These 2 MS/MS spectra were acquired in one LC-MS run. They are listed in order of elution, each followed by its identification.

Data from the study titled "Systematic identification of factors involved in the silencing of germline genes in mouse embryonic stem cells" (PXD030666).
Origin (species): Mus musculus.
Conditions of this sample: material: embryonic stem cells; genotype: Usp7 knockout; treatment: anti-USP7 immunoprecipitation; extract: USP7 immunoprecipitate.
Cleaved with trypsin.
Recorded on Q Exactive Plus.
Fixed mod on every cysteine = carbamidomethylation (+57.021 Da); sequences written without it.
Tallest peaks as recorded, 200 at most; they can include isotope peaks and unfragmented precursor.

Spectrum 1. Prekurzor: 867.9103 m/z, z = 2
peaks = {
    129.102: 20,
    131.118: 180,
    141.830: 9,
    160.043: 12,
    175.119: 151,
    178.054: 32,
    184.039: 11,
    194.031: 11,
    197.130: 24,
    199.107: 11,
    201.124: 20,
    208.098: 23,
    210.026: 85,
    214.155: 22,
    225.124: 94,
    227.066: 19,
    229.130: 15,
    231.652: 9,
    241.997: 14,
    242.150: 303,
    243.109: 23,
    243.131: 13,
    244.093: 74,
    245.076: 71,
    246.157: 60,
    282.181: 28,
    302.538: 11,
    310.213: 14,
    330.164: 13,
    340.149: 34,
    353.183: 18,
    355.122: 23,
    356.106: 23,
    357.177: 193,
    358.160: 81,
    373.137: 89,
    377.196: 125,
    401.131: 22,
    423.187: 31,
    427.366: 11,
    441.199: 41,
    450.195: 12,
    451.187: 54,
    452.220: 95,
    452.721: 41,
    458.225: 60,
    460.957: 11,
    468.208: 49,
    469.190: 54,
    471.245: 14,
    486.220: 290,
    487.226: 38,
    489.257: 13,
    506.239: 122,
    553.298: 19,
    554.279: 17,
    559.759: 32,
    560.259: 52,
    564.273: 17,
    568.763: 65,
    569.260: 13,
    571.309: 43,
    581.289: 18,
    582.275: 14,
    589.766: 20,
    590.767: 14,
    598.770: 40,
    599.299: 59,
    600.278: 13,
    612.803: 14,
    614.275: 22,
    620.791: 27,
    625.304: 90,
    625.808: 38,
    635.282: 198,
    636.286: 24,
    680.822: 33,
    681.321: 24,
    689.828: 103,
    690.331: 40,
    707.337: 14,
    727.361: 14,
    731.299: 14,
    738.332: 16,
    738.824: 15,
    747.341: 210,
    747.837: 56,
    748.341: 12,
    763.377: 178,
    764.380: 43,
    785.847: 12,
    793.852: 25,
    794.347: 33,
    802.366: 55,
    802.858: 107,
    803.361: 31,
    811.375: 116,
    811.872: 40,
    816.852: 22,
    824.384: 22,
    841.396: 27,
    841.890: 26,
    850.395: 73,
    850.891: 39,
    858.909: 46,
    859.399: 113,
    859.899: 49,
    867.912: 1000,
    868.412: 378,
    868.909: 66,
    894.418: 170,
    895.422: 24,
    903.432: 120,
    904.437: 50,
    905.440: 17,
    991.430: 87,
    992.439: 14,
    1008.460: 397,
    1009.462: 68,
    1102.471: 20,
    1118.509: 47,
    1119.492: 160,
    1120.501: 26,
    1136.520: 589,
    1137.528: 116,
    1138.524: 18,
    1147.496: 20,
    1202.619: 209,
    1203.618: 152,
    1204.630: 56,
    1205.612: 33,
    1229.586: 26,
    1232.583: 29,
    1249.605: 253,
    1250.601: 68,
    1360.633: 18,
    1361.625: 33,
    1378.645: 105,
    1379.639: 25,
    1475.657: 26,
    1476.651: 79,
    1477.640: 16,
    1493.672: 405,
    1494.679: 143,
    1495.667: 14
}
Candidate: LQDEIQNMKEEMAR (almost certain, 99%)
PTMs: none; Error: -0.9 ppm; Cleavages seen: 13 of 13
Interpreted peaks:
m/z 175.119: y1
m/z 246.157: y2
m/z 377.196: y3
m/z 506.239: y4
m/z 635.282: y5
m/z 763.377: y6
m/z 894.418: y7
m/z 1008.460: y8
m/z 1136.520: y9
m/z 568.763: y9++
m/z 1249.605: y10
m/z 625.304: y10++
m/z 1378.645: y11
m/z 689.828: y11++
m/z 1493.672: y12
m/z 747.341: y12++
m/z 811.375: y13++
m/z 242.150: b2
m/z 357.177: b3
m/z 486.220: b4
m/z 599.299: b5
m/z 727.361: b6
m/z 1229.586: b10
m/z 229.130: y2-NH3
m/z 991.430: y8-NH3
m/z 1118.509: y9-H2O
m/z 1119.492: y9-NH3
m/z 559.759: y9-H2O++
m/z 1232.583: y10-NH3
m/z 1360.633: y11-H2O
m/z 1361.625: y11-NH3
m/z 680.822: y11-H2O++
m/z 1475.657: y12-H2O
m/z 1476.651: y12-NH3
m/z 738.332: y12-H2O++
m/z 738.824: y12-NH3++
m/z 802.366: y13-H2O++
m/z 802.858: y13-NH3++
m/z 225.124: b2-NH3
m/z 340.149: b3-NH3
m/z 468.208: b4-H2O
m/z 469.190: b4-NH3
m/z 581.289: b5-H2O
m/z 582.275: b5-NH3
m/z 824.384: b7-NH3
m/z 214.155: a2
m/z 458.225: a4
m/z 571.309: a5
m/z 858.909: precursor-H2O++
m/z 859.399: precursor-NH3++
m/z 867.912: precursor++
m/z 227.066: int. DE-H2O
m/z 243.109: int. QN
m/z 244.093: int. QD
m/z 245.076: int. DE
m/z 355.122: int. QDE-H2O
m/z 358.160: int. DEI
m/z 373.137: int. QDE
m/z 487.226: b4 iso1
m/z 569.260: y9++ iso1
m/z 625.808: y10++ iso1
m/z 636.286: y5 iso1
m/z 681.321: y11-H2O++ iso1
m/z 690.331: y11++ iso1
m/z 747.837: y12++ iso1
m/z 748.341: y12++ iso2
m/z 764.380: y6 iso1
m/z 803.361: y13-NH3++ iso1
m/z 811.872: y13++ iso1
m/z 859.899: precursor-NH3++ iso1
m/z 868.412: precursor++ iso1
m/z 868.909: precursor++ iso2
m/z 895.422: y7 iso1
m/z 992.439: y8-NH3 iso1
m/z 1009.462: y8 iso1
m/z 1120.501: y9-NH3 iso1
m/z 1137.528: y9 iso1
m/z 1138.524: y9 iso2
m/z 1250.601: y10 iso1
m/z 1379.639: y11 iso1
m/z 1494.679: y12 iso1

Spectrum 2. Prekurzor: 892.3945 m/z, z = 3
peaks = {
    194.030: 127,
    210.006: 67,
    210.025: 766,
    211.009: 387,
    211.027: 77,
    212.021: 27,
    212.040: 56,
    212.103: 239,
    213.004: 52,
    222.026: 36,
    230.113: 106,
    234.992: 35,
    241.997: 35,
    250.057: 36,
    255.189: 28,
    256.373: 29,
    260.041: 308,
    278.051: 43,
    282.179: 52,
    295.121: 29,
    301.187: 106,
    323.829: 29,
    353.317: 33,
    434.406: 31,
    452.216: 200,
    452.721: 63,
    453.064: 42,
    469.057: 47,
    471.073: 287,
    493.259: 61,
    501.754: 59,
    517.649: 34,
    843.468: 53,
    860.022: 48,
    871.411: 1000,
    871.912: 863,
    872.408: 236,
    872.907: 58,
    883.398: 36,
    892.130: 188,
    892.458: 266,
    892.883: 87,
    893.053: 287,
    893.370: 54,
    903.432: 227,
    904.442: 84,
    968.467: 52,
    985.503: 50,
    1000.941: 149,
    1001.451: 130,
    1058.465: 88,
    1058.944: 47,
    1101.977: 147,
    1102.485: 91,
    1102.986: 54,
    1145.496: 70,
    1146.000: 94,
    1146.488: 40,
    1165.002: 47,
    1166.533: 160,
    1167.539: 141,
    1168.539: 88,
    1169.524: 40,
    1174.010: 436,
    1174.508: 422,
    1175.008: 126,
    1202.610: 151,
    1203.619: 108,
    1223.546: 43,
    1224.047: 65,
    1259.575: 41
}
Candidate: ASAVGSSDSGDPGCLEAEPGELERER (highly likely, 90%)
PTMs: only the fixed ones; Error: -6.0 ppm; Cleavages seen: 8 of 25
Interpreted peaks:
m/z 985.503: y8
m/z 493.259: y8++
m/z 871.411: y15++
m/z 1000.941: y18++
m/z 1058.465: y19++
m/z 1101.977: y20++
m/z 1145.496: y21++
m/z 1174.010: y22++
m/z 1223.546: y23++
m/z 230.113: b3
m/z 968.467: y8-NH3
m/z 1165.002: y22-H2O++
m/z 212.103: b3-H2O
m/z 871.912: y15++ iso1
m/z 872.408: y15++ iso2
m/z 872.907: y15++ iso3
m/z 1001.451: y18++ iso1
m/z 1102.485: y20++ iso1
m/z 1102.986: y20++ iso2
m/z 1146.000: y21++ iso1
m/z 1174.508: y22++ iso1
m/z 1175.008: y22++ iso2
m/z 1224.047: y23++ iso1